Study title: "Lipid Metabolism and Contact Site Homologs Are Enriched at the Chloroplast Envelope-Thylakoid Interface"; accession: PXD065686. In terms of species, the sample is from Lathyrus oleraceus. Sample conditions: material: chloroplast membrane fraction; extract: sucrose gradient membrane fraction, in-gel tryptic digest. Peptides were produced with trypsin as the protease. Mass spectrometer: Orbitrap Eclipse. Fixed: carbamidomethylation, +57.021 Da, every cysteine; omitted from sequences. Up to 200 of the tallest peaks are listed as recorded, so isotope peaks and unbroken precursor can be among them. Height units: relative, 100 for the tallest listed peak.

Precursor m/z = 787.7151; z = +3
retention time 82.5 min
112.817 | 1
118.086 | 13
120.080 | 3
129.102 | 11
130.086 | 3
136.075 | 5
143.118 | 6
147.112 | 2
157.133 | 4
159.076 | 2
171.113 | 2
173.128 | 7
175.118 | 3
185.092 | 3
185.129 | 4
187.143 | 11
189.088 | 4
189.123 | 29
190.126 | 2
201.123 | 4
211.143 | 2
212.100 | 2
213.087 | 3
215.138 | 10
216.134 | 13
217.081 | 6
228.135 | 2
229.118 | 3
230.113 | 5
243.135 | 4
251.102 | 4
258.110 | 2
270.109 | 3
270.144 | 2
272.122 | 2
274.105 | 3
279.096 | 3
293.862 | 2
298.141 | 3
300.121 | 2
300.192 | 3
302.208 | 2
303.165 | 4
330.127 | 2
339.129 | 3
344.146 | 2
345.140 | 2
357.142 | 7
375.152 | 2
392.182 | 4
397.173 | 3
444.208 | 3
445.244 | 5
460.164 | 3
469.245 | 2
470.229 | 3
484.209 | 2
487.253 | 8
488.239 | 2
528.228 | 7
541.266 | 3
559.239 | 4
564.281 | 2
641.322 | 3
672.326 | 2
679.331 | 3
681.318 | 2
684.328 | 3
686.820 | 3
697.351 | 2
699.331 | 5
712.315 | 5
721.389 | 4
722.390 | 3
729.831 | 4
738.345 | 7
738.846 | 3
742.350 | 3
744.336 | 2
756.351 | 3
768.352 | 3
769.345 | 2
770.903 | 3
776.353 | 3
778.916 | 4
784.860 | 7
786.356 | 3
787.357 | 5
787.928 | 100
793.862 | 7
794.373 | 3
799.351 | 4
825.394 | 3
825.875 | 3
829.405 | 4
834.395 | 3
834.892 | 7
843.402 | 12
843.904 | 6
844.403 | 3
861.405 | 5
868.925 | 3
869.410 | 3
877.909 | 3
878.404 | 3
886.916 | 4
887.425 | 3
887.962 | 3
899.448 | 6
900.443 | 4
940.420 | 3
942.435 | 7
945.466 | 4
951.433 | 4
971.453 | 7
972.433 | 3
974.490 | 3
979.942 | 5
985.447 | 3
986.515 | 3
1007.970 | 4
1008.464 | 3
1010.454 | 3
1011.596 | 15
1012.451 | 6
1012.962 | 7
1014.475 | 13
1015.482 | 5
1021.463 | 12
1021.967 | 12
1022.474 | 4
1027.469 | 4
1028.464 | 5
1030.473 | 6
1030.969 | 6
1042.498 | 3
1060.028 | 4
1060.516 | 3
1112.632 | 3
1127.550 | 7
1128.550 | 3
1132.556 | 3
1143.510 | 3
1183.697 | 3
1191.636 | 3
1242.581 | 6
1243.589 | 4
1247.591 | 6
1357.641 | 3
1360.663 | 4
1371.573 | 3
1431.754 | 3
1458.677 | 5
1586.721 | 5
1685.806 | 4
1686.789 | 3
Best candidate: SKSPSPDSLDLDDTQVSEGTLAV 99%
Modified residues: none
Elemental formula: C98H161N25O42
Theoretical neutral mass: 2360.1231 Da
Precursor mass error: +0.2 ppm
Matched intensity: 47%
Cleavages seen: 17 of 22
Protein match: K(+) efflux antiporter 2 (KIW84_033671, A0A9D4XWH9)
Measured neutral mass: 2360.123 Da
Residues whose order the peaks leave open: S1-K2, P4-S5, P6-D7, S8-L9, D13-T14
Fragment matches:
189.12,y2
118.09,y1
1014.48,b10
216.13,b2
1021.97,b20-H2O(2+) 13C
1021.46,b20-H2O(2+)
843.40,b16(2+)
187.14,TL-CO internal
215.14,TL internal
487.25,b5
793.86,b15(2+)
173.13,SL-CO internal
942.44,b18-H2O(2+)
528.23,PDSLD internal
1127.55,b11
834.89,b16-NH3(2+)
784.86,b15-H2O(2+)
899.45,b9
1030.97,b20(2+) 13C
843.90,b16(2+) 13C
217.08,DT internal
1030.47,b20(2+)
1242.58,b12
1015.48,b10 13C
979.94,b19(2+)
230.11,TQ internal
699.33,b7
1458.68,b14
1586.72,b15
303.17,b3
201.12,SL internal
886.92,b17(2+)
1685.81,b16
951.43,b18(2+)
1243.59,b12 13C
189.09,DT-CO internal
157.13,LA-CO internal
1022.47,b20-H2O(2+) 13C2
729.83,b14(2+)
185.13,LA internal
470.23,b5-NH3
887.43,b17(2+) 13C
834.40,b16-H2O(2+)
397.17,PSPD internal
768.35,b8-H2O
877.91,b17-H2O(2+)
878.40,b17-H2O(2+) 13C
185.09,SP internal
444.21,DTQV internal
213.09,PD internal
229.12,LD internal
460.16,DDTQ internal
1128.55,b11 13C
844.40,b16(2+) 13C2
274.11,SEG internal
986.52,y10-H2O
300.12,SPD internal
228.14,QV internal
769.35,b8-NH3
345.14,DTQ internal
190.13,y2 13C
681.32,b7-H2O
564.28,b11(2+)
344.15,DLD internal
171.11,y2-H2O
469.25,b5-H2O
302.21,y3
272.12,SPS internal
375.15,SEGT internal
159.08,GT internal